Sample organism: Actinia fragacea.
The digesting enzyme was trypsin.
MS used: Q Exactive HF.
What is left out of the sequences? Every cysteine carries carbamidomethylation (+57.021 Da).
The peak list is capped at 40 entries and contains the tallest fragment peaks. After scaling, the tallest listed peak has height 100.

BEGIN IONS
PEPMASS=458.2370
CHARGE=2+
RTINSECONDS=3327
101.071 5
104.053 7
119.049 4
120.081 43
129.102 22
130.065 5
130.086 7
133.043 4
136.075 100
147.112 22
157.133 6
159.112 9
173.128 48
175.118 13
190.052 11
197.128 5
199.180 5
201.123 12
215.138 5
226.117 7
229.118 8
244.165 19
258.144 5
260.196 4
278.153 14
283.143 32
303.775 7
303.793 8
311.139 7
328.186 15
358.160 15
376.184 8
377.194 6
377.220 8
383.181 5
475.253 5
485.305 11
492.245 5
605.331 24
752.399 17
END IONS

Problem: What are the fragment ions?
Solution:
| m/z | ion |
|---|---|
| 147.112 | y1 +K |
| 278.153 | y2 +M |
| 377.220 | y3 +V |
| 492.245 | y4 +D |
| 605.331 | y5 +L |
| 752.399 | y6 +F |
| 311.139 | b2 +YF |
| 129.102 | y1-H2O |
| 130.086 | y1-NH3 |
| 283.143 | a2 |
| 201.123 | int LD-CO |
| 229.118 | int LD |
| 328.186 | int LDV |
| 376.184 | int FLD |
| 475.253 | int FLDV |
| 104.053 | imm M |
| 120.081 | imm F |
| 136.075 | imm Y |

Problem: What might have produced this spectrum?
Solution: YFLDVMK - 0.99